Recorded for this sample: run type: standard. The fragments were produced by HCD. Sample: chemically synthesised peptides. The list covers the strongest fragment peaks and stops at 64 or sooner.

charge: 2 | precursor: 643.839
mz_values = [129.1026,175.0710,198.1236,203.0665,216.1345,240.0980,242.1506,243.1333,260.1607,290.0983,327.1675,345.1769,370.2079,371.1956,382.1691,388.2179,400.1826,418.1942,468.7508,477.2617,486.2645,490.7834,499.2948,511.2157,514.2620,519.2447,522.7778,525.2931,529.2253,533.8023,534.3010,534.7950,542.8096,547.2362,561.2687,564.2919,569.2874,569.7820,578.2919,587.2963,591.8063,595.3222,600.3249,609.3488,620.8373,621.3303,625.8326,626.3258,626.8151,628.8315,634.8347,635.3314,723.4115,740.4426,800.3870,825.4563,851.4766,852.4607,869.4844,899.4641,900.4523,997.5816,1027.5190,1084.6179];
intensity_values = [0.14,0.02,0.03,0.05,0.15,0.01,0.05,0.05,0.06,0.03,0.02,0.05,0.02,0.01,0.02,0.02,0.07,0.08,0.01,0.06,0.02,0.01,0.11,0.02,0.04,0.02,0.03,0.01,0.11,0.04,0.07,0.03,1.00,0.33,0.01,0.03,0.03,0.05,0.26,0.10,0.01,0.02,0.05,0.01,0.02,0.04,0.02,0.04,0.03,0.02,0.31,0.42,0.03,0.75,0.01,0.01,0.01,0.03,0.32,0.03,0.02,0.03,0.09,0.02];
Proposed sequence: SDSKEPRVQQL
Assignment confidence: very high
Other contenders: nothing close
PTMs: none
Chemical formula: C53H91N17O20
Calculated monoisotopic mass: 1285.6626 Da
Matched intensity: 87%
Order not shown by the fragments: P6-R7
Matched peaks:
mz,ion
175.0710,a2
198.1236,internal-SK-H2O
203.0665,b2
216.1345,internal-SK
242.1506,y2-H2O
243.1333,y2-NH3
260.1607,y2
290.0983,b3
327.1675,internal-SKE-H2O
345.1769,internal-SKE
370.2079,y3-H2O
371.1956,y3-NH3
388.2179,y3
400.1826,b4-H2O
418.1942,b4
490.7834,y8-NH3 2+
499.2948,y8 2+
514.2620,b9 2+
519.2447,a5
529.2253,b5-H2O
533.8023,y9-H2O 2+
534.3010,y9-NH3 2+
542.8096,y9 2+
547.2362,b5
569.2874,b10-H2O 2+
569.7820,b10-NH3 2+
578.2919,b10 2+
591.8063,y10-NH3 2+
600.3249,y10 2+
609.3488,internal-PRVQQ
634.8347,prec-H2O 2+
635.3314,prec-NH3 2+
723.4115,y6-NH3
740.4426,y6
800.3870,b7
851.4766,y7-H2O
852.4607,y7-NH3
869.4844,y7
899.4641,b8
997.5816,y8
1027.5190,b9
1084.6179,y9